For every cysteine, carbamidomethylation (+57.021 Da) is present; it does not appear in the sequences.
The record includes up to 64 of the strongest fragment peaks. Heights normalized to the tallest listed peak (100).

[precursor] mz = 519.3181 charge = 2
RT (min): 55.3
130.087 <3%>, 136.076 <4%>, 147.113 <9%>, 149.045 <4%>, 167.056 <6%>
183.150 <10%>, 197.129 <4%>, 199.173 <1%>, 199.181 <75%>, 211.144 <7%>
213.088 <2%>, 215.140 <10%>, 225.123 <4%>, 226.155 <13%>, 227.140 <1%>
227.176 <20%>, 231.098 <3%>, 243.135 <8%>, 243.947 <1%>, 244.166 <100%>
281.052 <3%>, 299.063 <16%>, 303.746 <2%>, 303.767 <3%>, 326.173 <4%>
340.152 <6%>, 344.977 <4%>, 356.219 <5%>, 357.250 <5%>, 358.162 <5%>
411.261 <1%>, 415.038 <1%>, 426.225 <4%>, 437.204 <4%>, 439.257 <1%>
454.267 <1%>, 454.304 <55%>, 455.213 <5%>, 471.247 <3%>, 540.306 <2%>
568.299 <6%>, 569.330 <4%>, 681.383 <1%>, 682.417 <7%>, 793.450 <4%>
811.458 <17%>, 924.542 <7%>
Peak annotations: 147.113 -> y1 | 244.166 -> y2 | 357.250 -> y3 | 454.304 -> y4 | 569.330 -> y5 | 682.417 -> y6 | 811.458 -> y7 | 924.542 -> y8 | 227.176 -> b2 | 356.219 -> b3 | 681.383 -> b6 | 130.087 -> y1-NH3 | 226.155 -> y2-H2O | 227.140 -> y2-NH3 | 793.450 -> y7-H2O | 199.181 -> a2 | 183.150 -> int PL-CO | 211.144 -> int PL | 213.088 -> int DP | 215.140 -> int LE-CO | 225.123 -> int LE-H2O | 243.135 -> int LE | 326.173 -> int LDP | 340.152 -> int ELD-H2O | 358.162 -> int ELD | 439.257 -> int LDPL | 455.213 -> int ELDP | 471.247 -> int LELD
Hits: {"LLELDPLPK": "99%"}
Calculated mass: 1036.6168 Da
Matched intensity: 85%
Neutral mass: 1036.622 Da
Residues the ladder does not order: none

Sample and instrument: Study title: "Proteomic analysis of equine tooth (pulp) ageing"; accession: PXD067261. Organism: Equus caballus. Label-free proteomics of horse cheek tooth dental pulp to characterise protein changes with ageing and dental disease. Teeth came from mature adult, old healthy and diseased (apical infection) horses, with old healthy teeth as age-matched controls for disease. Conditions of this sample: material: dental pulp of cheek tooth; extract: guanidine hydrochloride extract. Digestion: trypsin. Data were collected on Q Exactive HF.